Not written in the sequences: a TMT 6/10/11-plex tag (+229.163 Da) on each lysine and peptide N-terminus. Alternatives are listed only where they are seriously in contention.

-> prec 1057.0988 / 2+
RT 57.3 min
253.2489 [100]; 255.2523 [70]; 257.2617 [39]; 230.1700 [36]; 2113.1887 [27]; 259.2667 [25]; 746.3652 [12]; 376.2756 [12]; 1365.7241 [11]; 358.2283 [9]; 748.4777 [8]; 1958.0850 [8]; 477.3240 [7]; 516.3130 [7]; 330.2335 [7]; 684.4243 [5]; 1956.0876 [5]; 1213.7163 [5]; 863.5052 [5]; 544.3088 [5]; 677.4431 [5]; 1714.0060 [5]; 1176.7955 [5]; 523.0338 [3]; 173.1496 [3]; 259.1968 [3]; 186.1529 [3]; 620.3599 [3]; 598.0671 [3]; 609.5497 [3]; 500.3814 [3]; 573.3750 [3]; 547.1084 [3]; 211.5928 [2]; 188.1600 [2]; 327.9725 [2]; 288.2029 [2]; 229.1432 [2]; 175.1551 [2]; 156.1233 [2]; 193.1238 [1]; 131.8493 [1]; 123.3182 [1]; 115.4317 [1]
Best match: GAWSDKFDASLTK (prob. 99%)
Modified residues: only the fixed ones; Formula: C88[13C]12H156N19[15N]3O27; Intensity explained: 35%; Bond coverage: 8 of 12; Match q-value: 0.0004; Protein: Serpin domain-containing protein (KIW84_051541, A0A9D4WMC9); Position in protein: 176-188; Measured neutral mass: 2112.183 Da
Peak labels:
whole tag: 230.17
a1+: 259.20
a2+: 330.23
b2+: 358.23
y1+: 376.28
y2+: 477.32
a3+: 516.31
b3+: 544.31
y3-NH3+: 573.38
internal DKF: 620.36
y4+: 677.44
y8++: 684.42
b5+: 746.37
y5+: 748.48
y6+: 863.51
b8+: 1365.72
precursor+: 2113.19

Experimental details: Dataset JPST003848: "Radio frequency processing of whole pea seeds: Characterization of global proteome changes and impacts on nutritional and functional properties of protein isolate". Sampled organism(s): Lathyrus oleraceus subsp. oleraceus. Recorded for this sample: material: seed protein isolate. Enzyme used for proteolysis: trypsin. Note that the instrument was Q Exactive.